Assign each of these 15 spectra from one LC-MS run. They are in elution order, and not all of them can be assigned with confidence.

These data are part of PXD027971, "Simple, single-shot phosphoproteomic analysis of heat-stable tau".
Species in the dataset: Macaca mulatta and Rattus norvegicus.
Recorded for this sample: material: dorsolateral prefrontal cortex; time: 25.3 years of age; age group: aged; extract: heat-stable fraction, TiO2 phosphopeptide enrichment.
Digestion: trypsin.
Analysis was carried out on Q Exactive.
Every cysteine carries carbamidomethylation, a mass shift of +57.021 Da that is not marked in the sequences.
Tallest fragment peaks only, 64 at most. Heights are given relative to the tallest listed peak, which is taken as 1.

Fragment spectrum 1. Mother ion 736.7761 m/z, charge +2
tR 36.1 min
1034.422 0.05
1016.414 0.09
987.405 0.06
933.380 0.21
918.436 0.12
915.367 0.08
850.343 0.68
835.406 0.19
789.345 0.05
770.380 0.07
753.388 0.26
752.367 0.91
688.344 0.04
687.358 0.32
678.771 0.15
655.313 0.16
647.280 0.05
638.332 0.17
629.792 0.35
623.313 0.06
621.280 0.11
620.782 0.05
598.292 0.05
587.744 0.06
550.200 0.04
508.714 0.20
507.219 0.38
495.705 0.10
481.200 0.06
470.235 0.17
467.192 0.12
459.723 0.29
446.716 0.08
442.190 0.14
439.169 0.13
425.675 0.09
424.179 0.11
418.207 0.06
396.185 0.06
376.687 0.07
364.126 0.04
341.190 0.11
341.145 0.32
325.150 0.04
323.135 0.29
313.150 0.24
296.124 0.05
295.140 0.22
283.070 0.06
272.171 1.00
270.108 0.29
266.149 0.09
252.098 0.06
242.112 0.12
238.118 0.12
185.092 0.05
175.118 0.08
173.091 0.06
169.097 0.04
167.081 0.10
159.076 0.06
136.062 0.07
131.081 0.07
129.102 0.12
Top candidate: [Gln->pyro-Glu]-QASATT[Phospho]PGQES[Phospho]PR
Confidence: near certain, 99%
PTMs: cyclisation to pyroglutamate on the N-terminus, phosphorylation on T6 and phosphorylation on S11
Formula: C53H87N17O28P2
Taxon: Macaca mulatta
Fragment assignments:
m/z 131.081: internal AS-CO
m/z 159.076: internal AS
m/z 173.091: internal AT
m/z 175.118: y1
m/z 242.112: a3
m/z 252.098: b3-H2O
m/z 270.108: b3
m/z 272.171: y2
m/z 283.070: internal TT[Phospho]
m/z 313.150: a4
m/z 323.135: b4-H2O
m/z 341.145: b4
m/z 341.190: y3-H3PO4
m/z 376.687: y7-H3PO4²⁺
m/z 424.179: b5-H2O
m/z 425.675: y7²⁺
m/z 439.169: y3
m/z 442.190: b5
m/z 467.192: y8-H3PO4²⁺
m/z 470.235: y4-H3PO4
m/z 550.200: y4-H2O
m/z 598.292: y5-H3PO4
m/z 655.313: y6-H3PO4
m/z 752.367: y7-H3PO4
m/z 850.343: y7
m/z 933.380: y8-H3PO4
m/z 1034.422: y9-H3PO4

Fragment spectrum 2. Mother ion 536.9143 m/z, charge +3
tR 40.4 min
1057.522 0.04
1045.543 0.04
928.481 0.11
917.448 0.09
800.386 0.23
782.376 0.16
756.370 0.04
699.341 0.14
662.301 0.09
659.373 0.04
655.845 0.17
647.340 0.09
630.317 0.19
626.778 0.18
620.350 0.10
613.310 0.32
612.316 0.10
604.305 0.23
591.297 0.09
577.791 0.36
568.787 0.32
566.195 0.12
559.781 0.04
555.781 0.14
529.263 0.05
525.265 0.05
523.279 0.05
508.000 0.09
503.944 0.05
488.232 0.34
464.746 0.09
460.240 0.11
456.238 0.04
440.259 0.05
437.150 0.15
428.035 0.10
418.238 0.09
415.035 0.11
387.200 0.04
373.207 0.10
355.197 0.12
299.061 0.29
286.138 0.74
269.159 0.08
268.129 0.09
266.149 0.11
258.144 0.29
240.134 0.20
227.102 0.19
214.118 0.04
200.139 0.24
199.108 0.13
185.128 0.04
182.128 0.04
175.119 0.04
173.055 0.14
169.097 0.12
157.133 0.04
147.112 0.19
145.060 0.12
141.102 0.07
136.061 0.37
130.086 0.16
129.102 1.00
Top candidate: DGLAPEKTS[Phospho]PDRDK
Confidence: near certain, 98%
PTMs: phosphorylation on S9
Formula: C63H106N19O28P
Fragment assignments:
m/z 129.102: y1-H2O
m/z 130.086: y1-NH3
m/z 145.060: a2
m/z 147.112: y1
m/z 173.055: b2
m/z 258.144: a3
m/z 268.129: b3-H2O
m/z 286.138: b3
m/z 355.197: internal PEK
m/z 418.238: y3
m/z 464.746: y8-H3PO4²⁺
m/z 529.263: y9-H3PO4²⁺
m/z 577.791: y10-H3PO4²⁺
m/z 613.310: y11-H3PO4²⁺
m/z 626.778: y10²⁺
m/z 630.317: y5
m/z 662.301: y11²⁺
m/z 699.341: y6-H3PO4
m/z 800.386: y7-H3PO4
m/z 928.481: y8-H3PO4
m/z 1057.522: y9-H3PO4

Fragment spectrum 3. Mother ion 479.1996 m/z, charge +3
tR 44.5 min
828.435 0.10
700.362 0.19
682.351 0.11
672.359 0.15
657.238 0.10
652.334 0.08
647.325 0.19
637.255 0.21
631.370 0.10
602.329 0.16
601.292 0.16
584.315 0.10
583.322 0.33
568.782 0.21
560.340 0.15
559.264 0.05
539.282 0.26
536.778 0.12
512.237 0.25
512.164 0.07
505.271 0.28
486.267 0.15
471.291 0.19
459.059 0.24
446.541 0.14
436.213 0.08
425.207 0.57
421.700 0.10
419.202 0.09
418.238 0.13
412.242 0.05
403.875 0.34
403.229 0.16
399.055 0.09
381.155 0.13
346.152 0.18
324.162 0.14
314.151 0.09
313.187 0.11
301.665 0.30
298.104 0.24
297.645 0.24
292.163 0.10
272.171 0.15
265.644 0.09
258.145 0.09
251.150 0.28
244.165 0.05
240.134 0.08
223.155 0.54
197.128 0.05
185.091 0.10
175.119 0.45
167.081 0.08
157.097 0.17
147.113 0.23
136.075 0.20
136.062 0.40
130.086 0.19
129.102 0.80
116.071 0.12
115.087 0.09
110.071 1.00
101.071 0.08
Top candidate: HIM[Oxidation]SHS[Phospho]PM[Oxidation]VER
Confidence: toss-up, 60%
Alternative assignments: HIM[Oxidation]S[Phospho]HSPM[Oxidation]VER [long shot, 30%]
The doubt is over which residue is modified.
Fragment assignments, taking the likeliest candidate:
m/z 110.071: imm H
m/z 175.119: y1
m/z 223.155: a2
m/z 251.150: b2
m/z 292.163: y5-CH4SO²⁺
m/z 324.162: y5²⁺
m/z 346.152: b6-H3PO4²⁺
m/z 403.229: y3
m/z 446.541: parent-H3PO4³⁺
m/z 486.267: y4-CH4SO
m/z 583.322: y5-CH4SO

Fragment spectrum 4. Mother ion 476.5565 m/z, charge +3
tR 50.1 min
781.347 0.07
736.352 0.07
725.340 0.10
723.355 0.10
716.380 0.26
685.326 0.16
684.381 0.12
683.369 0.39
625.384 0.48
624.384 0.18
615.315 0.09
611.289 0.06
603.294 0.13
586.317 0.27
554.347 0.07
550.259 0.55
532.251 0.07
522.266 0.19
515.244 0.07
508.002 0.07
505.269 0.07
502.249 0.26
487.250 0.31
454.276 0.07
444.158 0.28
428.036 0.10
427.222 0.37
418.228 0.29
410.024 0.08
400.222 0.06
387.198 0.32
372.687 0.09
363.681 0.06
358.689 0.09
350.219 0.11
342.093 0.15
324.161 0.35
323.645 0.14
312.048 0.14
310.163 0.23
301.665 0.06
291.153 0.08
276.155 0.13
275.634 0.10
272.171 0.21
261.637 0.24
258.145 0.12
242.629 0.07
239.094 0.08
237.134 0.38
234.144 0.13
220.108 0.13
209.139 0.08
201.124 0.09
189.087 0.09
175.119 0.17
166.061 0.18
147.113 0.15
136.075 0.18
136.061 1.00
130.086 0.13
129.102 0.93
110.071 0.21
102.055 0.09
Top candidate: TERYPPVS[Phospho]PSSK
Confidence: near certain, 98%
PTMs: phosphorylation on S8
Formula: C59H95N16O23P
Fragment assignments:
m/z 102.055: imm E
m/z 129.102: y1-H2O
m/z 130.086: y1-NH3
m/z 136.075: imm Y
m/z 147.113: y1
m/z 234.144: y2
m/z 275.634: b4²⁺
m/z 324.161: b5²⁺
m/z 363.681: b6-H2O²⁺
m/z 372.687: b6²⁺
m/z 387.198: b3
m/z 400.222: y4-H2O
m/z 418.228: y4
m/z 487.250: y5-H3PO4
m/z 522.266: a4
m/z 532.251: b4-H2O
m/z 550.259: b4
m/z 586.317: y6-H3PO4
m/z 683.369: y7-H3PO4
m/z 781.347: y7

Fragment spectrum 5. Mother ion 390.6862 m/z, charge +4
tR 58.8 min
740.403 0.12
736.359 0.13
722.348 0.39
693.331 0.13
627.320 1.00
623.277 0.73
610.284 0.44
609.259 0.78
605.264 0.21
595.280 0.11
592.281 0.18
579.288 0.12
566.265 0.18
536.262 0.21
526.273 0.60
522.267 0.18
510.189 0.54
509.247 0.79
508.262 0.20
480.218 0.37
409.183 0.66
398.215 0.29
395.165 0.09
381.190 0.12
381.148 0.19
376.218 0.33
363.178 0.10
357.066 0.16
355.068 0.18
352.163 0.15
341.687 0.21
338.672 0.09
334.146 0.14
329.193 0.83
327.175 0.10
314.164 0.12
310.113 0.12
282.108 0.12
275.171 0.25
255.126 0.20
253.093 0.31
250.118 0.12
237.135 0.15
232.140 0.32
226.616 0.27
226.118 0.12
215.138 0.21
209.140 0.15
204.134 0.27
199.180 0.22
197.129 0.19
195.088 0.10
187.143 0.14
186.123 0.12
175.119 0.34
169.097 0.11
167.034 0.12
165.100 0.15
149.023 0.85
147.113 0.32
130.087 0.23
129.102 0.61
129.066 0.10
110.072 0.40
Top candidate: VDHGAEIITQS[Phospho]PGR
Confidence: near certain, 98%
PTMs: phosphorylation on S11
Formula: C62H103N20O25P
Fragment assignments:
m/z 110.072: imm H
m/z 165.100: y3²⁺
m/z 175.119: y1
m/z 232.140: y2
m/z 310.113: internal DHG
m/z 314.164: y6-H3PO4²⁺
m/z 329.193: y3
m/z 352.163: b3
m/z 381.190: a4
m/z 395.165: internal HGAE
m/z 398.215: y4-H3PO4
m/z 409.183: b4
m/z 480.218: b5
m/z 526.273: y5-H3PO4
m/z 609.259: b6
m/z 627.320: y6-H3PO4
m/z 722.348: b7
m/z 740.403: y7-H3PO4

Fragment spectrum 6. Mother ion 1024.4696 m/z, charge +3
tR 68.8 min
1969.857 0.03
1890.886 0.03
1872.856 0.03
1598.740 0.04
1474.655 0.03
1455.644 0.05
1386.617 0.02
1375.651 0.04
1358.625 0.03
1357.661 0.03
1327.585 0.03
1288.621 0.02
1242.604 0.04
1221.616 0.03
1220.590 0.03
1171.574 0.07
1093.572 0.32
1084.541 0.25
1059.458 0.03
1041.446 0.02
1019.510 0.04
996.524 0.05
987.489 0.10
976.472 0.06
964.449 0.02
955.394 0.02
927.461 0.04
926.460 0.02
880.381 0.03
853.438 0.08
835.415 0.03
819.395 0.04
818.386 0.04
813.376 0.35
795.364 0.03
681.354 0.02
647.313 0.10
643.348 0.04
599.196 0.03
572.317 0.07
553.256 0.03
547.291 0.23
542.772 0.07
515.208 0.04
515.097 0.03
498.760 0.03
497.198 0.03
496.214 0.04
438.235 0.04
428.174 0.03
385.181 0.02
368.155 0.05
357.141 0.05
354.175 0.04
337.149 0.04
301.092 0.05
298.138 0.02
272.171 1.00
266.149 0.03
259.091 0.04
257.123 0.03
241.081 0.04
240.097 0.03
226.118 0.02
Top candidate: ATKPSPAEAPS[Phospho]PTASPSGDASPPATAPYDPR
Confidence: likely, 75%
Alternative assignments: ATKPSPAEAPSPT[Phospho]ASPSGDASPPATAPYDPR [long shot, 5%]; ATKPSPAEAPSPTAS[Phospho]PSGDASPPATAPYDPR [long shot, 5%]
The doubt is over which residue is modified.
Fragment assignments, taking the likeliest candidate:
m/z 266.149: internal PPA
m/z 272.171: y2
m/z 298.138: internal PAE
m/z 357.141: internal PSGD
m/z 428.174: internal PSGDA
m/z 438.235: internal PPATA
m/z 515.208: internal PSGDAS
m/z 542.772: y10²⁺
m/z 647.313: y5
m/z 819.395: y7
m/z 853.438: b9
m/z 987.489: y9
m/z 1019.510: b11-H3PO4
m/z 1084.541: y10
m/z 1171.574: y11
m/z 1242.604: y12
m/z 1358.625: a14
m/z 1386.617: b14
m/z 1455.644: b15-H2O
m/z 1598.740: y16
m/z 1969.857: b21-H2O

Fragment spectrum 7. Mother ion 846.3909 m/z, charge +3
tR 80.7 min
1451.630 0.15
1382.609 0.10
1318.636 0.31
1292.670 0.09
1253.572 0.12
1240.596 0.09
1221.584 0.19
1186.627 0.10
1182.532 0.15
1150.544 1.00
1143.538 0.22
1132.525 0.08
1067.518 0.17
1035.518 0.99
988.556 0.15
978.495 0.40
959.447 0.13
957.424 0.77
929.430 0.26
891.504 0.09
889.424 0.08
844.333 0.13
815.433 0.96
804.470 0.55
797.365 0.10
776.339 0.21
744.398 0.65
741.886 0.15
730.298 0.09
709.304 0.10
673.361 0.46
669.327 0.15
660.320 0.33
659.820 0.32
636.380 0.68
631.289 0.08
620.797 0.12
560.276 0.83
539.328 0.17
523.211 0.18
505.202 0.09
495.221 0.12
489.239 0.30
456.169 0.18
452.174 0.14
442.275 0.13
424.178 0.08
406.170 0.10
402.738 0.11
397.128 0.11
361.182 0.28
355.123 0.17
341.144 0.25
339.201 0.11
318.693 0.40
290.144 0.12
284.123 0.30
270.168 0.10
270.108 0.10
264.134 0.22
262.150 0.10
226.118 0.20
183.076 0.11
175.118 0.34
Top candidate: DREEAEGGLPQAES[Phospho]PSPAPPPGLR
Confidence: near certain, 98%
PTMs: phosphorylation on S14
Formula: C104H166N31O41P
Taxon: Macaca mulatta
Fragment assignments:
m/z 175.118: y1
m/z 270.168: y5²⁺
m/z 318.693: y6²⁺
m/z 339.201: internal LPQ
m/z 402.738: y8²⁺
m/z 442.275: y4
m/z 539.328: y5
m/z 636.380: y6
m/z 730.298: b6
m/z 741.886: y15-H3PO4²⁺
m/z 804.470: y8
m/z 844.333: b8
m/z 891.504: y9
m/z 929.430: a9
m/z 957.424: b9
m/z 988.556: y10
m/z 1182.532: b11
m/z 1186.627: y12-H3PO4
m/z 1253.572: b12
m/z 1382.609: b13
m/z 1451.630: b14-H3PO4

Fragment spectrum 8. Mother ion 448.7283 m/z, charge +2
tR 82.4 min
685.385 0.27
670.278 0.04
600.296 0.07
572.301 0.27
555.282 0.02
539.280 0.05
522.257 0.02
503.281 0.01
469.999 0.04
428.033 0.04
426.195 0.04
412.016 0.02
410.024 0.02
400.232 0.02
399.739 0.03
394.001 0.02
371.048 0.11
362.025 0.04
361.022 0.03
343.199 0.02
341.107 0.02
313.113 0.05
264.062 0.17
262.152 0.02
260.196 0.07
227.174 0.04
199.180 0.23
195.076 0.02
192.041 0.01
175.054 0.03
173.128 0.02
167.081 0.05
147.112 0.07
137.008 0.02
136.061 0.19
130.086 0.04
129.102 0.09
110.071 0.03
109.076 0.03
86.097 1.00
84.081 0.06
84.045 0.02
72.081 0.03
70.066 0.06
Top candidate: LLS[Phospho]NELK
Confidence: near certain, 99%
PTMs: phosphorylation on S3
Formula: C36H66N9O15P
Fragment assignments:
m/z 84.045: imm E-H2O
m/z 84.081: imm K-NH3
m/z 86.097: imm L/I
m/z 129.102: y1-H2O
m/z 130.086: y1-NH3
m/z 147.112: y1
m/z 199.180: a2
m/z 227.174: b2
m/z 260.196: y2
m/z 343.199: y6-H3PO4²⁺
m/z 399.739: parent-H3PO4²⁺
m/z 503.281: y4
m/z 539.280: b5-H3PO4
m/z 572.301: y5-H3PO4
m/z 670.278: y5
m/z 685.385: y6-H3PO4

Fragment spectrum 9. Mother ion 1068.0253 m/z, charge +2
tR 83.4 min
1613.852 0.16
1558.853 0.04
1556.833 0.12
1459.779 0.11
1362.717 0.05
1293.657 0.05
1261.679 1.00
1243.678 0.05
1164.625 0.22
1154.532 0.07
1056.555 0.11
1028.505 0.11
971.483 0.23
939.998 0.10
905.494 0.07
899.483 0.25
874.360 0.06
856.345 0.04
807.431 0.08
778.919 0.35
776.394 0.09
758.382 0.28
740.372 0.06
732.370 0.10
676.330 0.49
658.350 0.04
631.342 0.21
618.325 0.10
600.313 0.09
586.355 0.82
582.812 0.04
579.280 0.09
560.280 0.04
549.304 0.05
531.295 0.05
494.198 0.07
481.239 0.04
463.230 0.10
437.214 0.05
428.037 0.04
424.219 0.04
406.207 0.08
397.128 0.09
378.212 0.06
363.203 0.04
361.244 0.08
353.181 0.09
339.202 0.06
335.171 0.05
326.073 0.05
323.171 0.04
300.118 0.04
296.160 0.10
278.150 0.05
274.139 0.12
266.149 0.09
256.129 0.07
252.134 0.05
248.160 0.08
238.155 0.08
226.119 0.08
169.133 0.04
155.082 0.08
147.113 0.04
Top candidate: GTS[Phospho]PVGPPTPPPAPTDPQLTK
Confidence: very likely, 95%
PTMs: phosphorylation on S3
Formula: C92H148N23O33P
Fragment assignments:
m/z 147.113: y1
m/z 155.082: internal GP
m/z 226.119: internal PQ
m/z 248.160: y2
m/z 252.134: internal GPP
m/z 266.149: internal PPA
m/z 278.150: internal PPT-H2O
m/z 296.160: internal PPT
m/z 326.073: b3
m/z 339.202: internal PQL
m/z 353.181: internal GPPT
m/z 361.244: y3
m/z 363.203: internal PPPA
m/z 424.219: b5-H3PO4
m/z 481.239: b6-H3PO4
m/z 549.304: internal PVGPPT
m/z 579.280: internal PPAPTD
m/z 582.812: y11²⁺
m/z 586.355: y5
m/z 631.342: y12²⁺
m/z 776.394: b9-H3PO4
m/z 778.919: y15²⁺
m/z 807.431: y16²⁺
m/z 899.483: y8
m/z 905.494: y18²⁺
m/z 939.998: y19-H3PO4²⁺
m/z 1164.625: y11
m/z 1243.678: y12-H2O
m/z 1261.679: y12
m/z 1362.717: y13
m/z 1459.779: y14
m/z 1556.833: y15
m/z 1613.852: y16

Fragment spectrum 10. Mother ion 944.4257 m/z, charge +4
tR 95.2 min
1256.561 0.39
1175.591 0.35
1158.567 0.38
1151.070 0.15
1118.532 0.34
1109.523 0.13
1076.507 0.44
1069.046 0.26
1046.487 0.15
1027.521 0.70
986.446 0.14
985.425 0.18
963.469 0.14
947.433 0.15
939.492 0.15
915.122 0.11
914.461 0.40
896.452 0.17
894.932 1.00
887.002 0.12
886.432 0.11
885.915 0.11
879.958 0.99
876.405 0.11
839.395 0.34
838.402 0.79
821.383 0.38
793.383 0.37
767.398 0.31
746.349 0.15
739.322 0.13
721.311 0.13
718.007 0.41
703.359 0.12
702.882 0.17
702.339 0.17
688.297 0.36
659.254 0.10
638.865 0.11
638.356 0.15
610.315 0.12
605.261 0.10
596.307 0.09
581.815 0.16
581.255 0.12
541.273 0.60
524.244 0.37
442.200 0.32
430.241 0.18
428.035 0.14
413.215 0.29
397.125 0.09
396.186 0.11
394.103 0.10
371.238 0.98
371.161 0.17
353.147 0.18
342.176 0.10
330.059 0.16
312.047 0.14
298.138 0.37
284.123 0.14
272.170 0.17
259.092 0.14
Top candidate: VAQNQPAEPDAS[Phospho]AYTPES[Phospho]PQEELPSRPAPADVPR
Confidence: toss-up, 45%
Alternative assignments: VAQNQPAEPDASAYT[Phospho]PES[Phospho]PQEELPSRPAPADVPR [toss-up, 40%]; VAQNQPAEPDASAY[Phospho]TPES[Phospho]PQEELPSRPAPADVPR [long shot, 5%]
The doubt is over which residue is modified.
Fragment assignments, taking the likeliest candidate:
m/z 259.092: internal EE
m/z 272.170: y2
m/z 284.123: internal PDA
m/z 298.138: internal PAE
m/z 371.238: y3
m/z 394.103: internal PES[Phospho]
m/z 396.186: b4-NH3
m/z 413.215: b4
m/z 442.200: internal AQNQ
m/z 524.244: b5-NH3
m/z 541.273: b5
m/z 581.255: internal PAEPDA
m/z 581.815: y11²⁺
m/z 638.356: y12²⁺
m/z 702.882: y13²⁺
m/z 718.007: y19³⁺
m/z 767.398: y14²⁺
m/z 821.383: b8-NH3
m/z 838.402: b8
m/z 879.958: y16²⁺
m/z 914.461: y17-H3PO4²⁺
m/z 963.469: y17²⁺
m/z 1027.521: y19-H3PO4²⁺
m/z 1076.507: y19²⁺
m/z 1118.532: y20-NH3²⁺

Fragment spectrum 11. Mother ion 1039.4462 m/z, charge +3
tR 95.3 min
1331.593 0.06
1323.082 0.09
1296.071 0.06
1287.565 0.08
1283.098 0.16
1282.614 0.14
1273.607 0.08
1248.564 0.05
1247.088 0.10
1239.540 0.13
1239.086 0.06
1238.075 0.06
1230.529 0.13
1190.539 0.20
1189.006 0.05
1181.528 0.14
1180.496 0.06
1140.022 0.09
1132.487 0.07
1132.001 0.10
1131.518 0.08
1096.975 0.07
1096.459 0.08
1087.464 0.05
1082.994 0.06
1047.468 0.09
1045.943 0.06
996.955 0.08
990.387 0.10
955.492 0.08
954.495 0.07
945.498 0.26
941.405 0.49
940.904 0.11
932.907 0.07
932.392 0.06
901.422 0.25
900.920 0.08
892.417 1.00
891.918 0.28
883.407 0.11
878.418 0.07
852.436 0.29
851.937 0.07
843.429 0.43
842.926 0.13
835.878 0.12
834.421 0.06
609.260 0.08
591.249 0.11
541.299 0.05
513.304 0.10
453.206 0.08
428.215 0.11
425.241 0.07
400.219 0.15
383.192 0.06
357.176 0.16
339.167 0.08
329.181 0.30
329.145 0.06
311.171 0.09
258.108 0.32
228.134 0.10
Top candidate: AEGVALTNATGAVESTSQAGDRGS[Phospho]VSS[Phospho]YDR
Confidence: long shot, 20%
Alternative assignments: AEGVALTNATGAVESTSQAGDRGS[Phospho]VS[Phospho]SYDR [long shot, 15%]; AEGVALTNATGAVESTS[Phospho]QAGDRGSVSS[Phospho]YDR [long shot, 10%]; AEGVALTNATGAVESTS[Phospho]QAGDRGSVS[Phospho]SYDR [long shot, 10%]
The doubt is over which residue is modified.
Fragment assignments, taking the likeliest candidate:
m/z 258.108: b3
m/z 329.181: a4
m/z 339.167: b4-H2O
m/z 357.176: b4
m/z 400.219: a5
m/z 428.215: b5
m/z 453.206: y3
m/z 513.304: a6
m/z 541.299: b6
m/z 609.260: y5-H3PO4
m/z 932.392: y17-H3PO4²⁺
m/z 1045.943: y20-H3PO4²⁺
m/z 1096.459: y21-H3PO4²⁺
m/z 1132.001: y22-H3PO4²⁺
m/z 1189.006: y23-H3PO4²⁺
m/z 1239.540: y24-H3PO4²⁺
m/z 1296.071: y25-H3PO4²⁺
m/z 1331.593: y26-H3PO4²⁺

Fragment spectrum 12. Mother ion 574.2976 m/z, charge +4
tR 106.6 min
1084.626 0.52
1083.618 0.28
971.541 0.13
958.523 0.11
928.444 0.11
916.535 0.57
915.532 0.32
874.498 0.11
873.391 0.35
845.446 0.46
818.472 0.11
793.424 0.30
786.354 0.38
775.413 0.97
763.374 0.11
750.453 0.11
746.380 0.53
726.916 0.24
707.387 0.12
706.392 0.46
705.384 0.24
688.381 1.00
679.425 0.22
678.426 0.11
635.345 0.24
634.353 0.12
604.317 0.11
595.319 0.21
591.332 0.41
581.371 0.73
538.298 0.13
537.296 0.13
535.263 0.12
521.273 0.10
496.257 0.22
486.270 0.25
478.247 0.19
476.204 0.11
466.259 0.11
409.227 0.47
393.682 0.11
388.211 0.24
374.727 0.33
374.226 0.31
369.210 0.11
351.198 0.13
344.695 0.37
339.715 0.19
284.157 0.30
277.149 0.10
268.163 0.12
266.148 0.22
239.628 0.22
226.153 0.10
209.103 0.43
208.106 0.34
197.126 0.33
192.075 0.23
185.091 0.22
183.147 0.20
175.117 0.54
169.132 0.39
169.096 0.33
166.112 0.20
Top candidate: QPPKSPQVLYSPVSPLS[Phospho]PHR
Confidence: near certain, 99%
PTMs: phosphorylation on S17
Formula: C101H161N28O31P
Fragment assignments:
m/z 169.132: internal PV-CO
m/z 175.117: y1
m/z 185.091: internal SP
m/z 197.126: internal PV
m/z 208.106: b2-H2O
m/z 226.153: internal PK
m/z 239.628: y4-H3PO4²⁺
m/z 266.148: internal SPV-H2O
m/z 284.157: internal SPV
m/z 344.695: y6-H3PO4²⁺
m/z 388.211: y7-H3PO4²⁺
m/z 393.682: y6²⁺
m/z 409.227: y3
m/z 478.247: y4-H3PO4
m/z 486.270: y9-H3PO4²⁺
m/z 521.273: b5-NH3
m/z 535.263: y9²⁺
m/z 538.298: b5
m/z 591.332: y5-H3PO4
m/z 604.317: b11-H2O²⁺
m/z 635.345: b6
m/z 688.381: y6-H3PO4
m/z 746.380: b7-NH3
m/z 775.413: y7-H3PO4
m/z 786.354: y6
m/z 845.446: b8-NH3
m/z 873.391: y7
m/z 874.498: y8-H3PO4
m/z 958.523: b9-NH3
m/z 971.541: y9-H3PO4

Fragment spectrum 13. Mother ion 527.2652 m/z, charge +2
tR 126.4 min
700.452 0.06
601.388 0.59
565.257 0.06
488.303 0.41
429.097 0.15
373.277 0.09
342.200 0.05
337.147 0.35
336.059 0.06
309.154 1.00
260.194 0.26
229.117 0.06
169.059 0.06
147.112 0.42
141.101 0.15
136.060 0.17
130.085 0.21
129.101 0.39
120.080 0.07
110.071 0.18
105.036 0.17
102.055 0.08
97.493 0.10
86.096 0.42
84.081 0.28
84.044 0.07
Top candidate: EGS[Phospho]VLDILK
Confidence: near certain, 99%
PTMs: phosphorylation on S3
Formula: C43H77N10O18P
Fragment assignments:
m/z 84.044: imm E-H2O
m/z 84.081: imm K-NH3
m/z 86.096: imm L/I
m/z 102.055: a1
m/z 129.101: y1-H2O
m/z 130.085: y1-NH3
m/z 147.112: y1
m/z 169.059: b2-H2O
m/z 229.117: internal LD
m/z 260.194: y2
m/z 336.059: b3-H2O
m/z 342.200: internal LDI
m/z 373.277: y3
m/z 488.303: y4
m/z 601.388: y5
m/z 700.452: y6

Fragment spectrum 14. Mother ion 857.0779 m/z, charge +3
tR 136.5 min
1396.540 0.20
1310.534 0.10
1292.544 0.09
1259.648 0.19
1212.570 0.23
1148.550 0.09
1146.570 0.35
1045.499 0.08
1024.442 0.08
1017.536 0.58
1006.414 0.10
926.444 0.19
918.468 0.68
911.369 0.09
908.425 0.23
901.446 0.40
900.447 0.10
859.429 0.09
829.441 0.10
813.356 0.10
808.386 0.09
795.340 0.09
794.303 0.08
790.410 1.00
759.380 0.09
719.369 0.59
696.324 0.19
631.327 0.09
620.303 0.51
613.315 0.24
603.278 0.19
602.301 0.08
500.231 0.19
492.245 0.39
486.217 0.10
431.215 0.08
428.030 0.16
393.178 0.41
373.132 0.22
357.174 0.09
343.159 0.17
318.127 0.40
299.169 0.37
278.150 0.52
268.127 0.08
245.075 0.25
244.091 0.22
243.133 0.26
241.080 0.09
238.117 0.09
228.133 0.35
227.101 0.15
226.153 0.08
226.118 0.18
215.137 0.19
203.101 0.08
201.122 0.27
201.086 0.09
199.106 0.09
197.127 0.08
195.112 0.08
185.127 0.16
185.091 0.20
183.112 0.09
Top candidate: TTDLSIQS[Phospho]PSAELEVQAVQVDMK
Confidence: likely, 75%
Alternative assignments: TTDLSIQSPS[Phospho]AELEVQAVQVDMK [long shot, 20%]
The doubt is over which residue is modified.
Taxon: Macaca mulatta
Fragment assignments, taking the likeliest candidate:
m/z 183.112: internal LS-H2O
m/z 185.091: b2-H2O
m/z 201.086: internal AE
m/z 201.122: internal LS
m/z 203.101: b2
m/z 215.137: internal EL-CO
m/z 228.133: internal VQ
m/z 238.117: y4-NH3²⁺
m/z 243.133: internal EL
m/z 278.150: y2
m/z 299.169: internal VQA
m/z 318.127: b3
m/z 343.159: internal QVD
m/z 357.174: internal EVQ
m/z 393.178: y3
m/z 431.215: b4
m/z 492.245: y4
m/z 500.231: b5-H2O
m/z 602.301: y5-H2O
m/z 603.278: y5-NH3
m/z 613.315: b6-H2O
m/z 620.303: y5
m/z 631.327: b6
m/z 719.369: y6
m/z 759.380: b7
m/z 790.410: y7
m/z 900.447: y8-H2O
m/z 901.446: y8-NH3
m/z 918.468: y8
m/z 1006.414: b9-NH3
m/z 1017.536: y9
m/z 1146.570: y10
m/z 1212.570: b12-H3PO4
m/z 1259.648: y11
m/z 1292.544: b12-H2O
m/z 1310.534: b12

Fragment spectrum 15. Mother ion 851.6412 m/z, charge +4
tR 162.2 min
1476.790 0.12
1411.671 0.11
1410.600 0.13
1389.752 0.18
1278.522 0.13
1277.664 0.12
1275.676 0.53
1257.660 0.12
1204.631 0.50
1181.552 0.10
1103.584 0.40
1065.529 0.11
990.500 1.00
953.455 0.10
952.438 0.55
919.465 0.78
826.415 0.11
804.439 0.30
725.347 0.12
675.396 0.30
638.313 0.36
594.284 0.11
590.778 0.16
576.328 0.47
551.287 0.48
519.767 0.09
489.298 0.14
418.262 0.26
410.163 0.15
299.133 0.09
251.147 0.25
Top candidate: HLSNVSST[Phospho]GSIDMVDS[Phospho]PQLATLADEVSASLAK
Confidence: toss-up, 45%
Alternative assignments: HLSNVSSTGS[Phospho]IDMVDS[Phospho]PQLATLADEVSASLAK [toss-up, 40%]; HLSNVSS[Phospho]TGSIDMVDS[Phospho]PQLATLADEVSASLAK [long shot, 10%]
The doubt is over which residue is modified.
Fragment assignments, taking the likeliest candidate:
m/z 251.147: b2
m/z 418.262: y4
m/z 489.298: y5
m/z 551.287: b5
m/z 576.328: y6
m/z 590.778: b12-H3PO4²⁺
m/z 638.313: b6
m/z 675.396: y7
m/z 725.347: b7
m/z 804.439: y8
m/z 919.465: y9
m/z 952.438: b10-H3PO4
m/z 990.500: y10
m/z 1065.529: b11-H3PO4
m/z 1103.584: y11
m/z 1204.631: y12
m/z 1257.660: y13-H2O
m/z 1275.676: y13
m/z 1278.522: b12